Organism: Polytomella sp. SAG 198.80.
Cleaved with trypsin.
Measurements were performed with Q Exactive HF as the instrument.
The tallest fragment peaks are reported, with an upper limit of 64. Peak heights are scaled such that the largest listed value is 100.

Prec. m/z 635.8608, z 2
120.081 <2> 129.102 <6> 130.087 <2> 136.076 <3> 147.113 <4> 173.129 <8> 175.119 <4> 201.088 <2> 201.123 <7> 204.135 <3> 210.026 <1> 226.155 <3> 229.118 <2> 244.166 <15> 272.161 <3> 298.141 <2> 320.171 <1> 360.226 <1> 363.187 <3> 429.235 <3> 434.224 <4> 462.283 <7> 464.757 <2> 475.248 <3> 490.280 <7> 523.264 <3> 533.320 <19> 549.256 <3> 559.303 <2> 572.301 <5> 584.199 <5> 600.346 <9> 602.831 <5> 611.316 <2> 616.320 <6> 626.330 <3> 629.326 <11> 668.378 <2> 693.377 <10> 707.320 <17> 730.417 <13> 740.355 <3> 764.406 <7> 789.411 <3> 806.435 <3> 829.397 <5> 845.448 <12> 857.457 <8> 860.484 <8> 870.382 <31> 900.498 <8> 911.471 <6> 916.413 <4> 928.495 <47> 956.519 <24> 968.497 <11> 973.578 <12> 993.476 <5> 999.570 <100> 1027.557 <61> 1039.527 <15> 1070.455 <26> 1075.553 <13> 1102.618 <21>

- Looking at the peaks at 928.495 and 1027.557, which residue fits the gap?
  They sit 99.062 apart, and that matches valine (V) (residue mass 99.068).

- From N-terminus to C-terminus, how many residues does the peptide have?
  The peptide has 11 residues.

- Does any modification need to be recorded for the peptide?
  Nope.

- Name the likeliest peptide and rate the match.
  1. APELTRPYVPK - confident

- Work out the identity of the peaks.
  147.113	y1
244.166	y2
860.484	y7
973.578	y8
1102.618	y9
600.346	y10^2
298.141	b3
668.378	b6
928.495	b8
464.757	b8^2
1027.557	b9
129.102	y1-H2O
130.087	y1-NH3
226.155	y2-H2O
911.471	b8-NH3
900.498	a8
136.076	immonium Y
Likely also present: SLAEYASDASEK (2+, m/z 635.79): b2 201.123, b3 272.161, y3 363.187, y4 434.224, y5 549.256, y7 707.320, y8 870.382